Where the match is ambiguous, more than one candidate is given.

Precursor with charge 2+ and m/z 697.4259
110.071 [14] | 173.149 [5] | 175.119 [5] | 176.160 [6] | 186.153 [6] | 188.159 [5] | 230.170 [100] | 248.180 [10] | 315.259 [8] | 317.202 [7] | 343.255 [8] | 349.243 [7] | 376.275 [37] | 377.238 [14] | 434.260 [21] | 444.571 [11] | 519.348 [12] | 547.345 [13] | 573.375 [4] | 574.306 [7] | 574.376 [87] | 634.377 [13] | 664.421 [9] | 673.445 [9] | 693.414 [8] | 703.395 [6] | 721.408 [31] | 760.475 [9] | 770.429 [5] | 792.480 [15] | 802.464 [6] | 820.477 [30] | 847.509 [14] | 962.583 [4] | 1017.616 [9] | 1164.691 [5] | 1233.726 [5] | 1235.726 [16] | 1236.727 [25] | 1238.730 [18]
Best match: (+229.16)-FGISSVPTK(+229.16) (prob. 99%)
PTMs: a TMT 6/10/11-plex tag on the N-terminus and a TMT 6/10/11-plex tag on K9; Molecular formula: C59[13C]8H110N12[15N]2O17; Precursor mass error: -0.7 ppm; Intensity explained: 71%; Bond coverage: 7 of 8; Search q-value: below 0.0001; Neutral mass: 1392.837 Da; Order not fixed by the main ion series: P7-T8
Peak assignments:
  230.17 cleaved tag
  349.24 a(1)
  376.28 y(1)
  377.24 b(1)
  434.26 b(2)
  519.35 a(3)
  547.35 b(3)
  574.38 y(3)
  634.38 b(4)
  673.45 y(4)
  693.41 a(5)
  703.40 b(5)-H2O
  721.41 b(5)
  760.48 y(5)
  792.48 a(6)
  802.46 b(6)-H2O
  820.48 b(6)
  847.51 y(6)
  1017.62 y(8)

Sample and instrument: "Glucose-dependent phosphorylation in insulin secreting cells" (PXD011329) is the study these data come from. Source species: Rattus norvegicus. Sample details: strain: INS-1E; material: cell lysate; medium: Krebs-Ringer bicarbonate HEPES buffer; multiplexed conditions: high glucose 16.7 mM and low glucose 2.5 mM at 5, 30 and 60 min. Enzymatic digestion was performed using trypsin. Instrument of acquisition: LTQ Orbitrap Elite.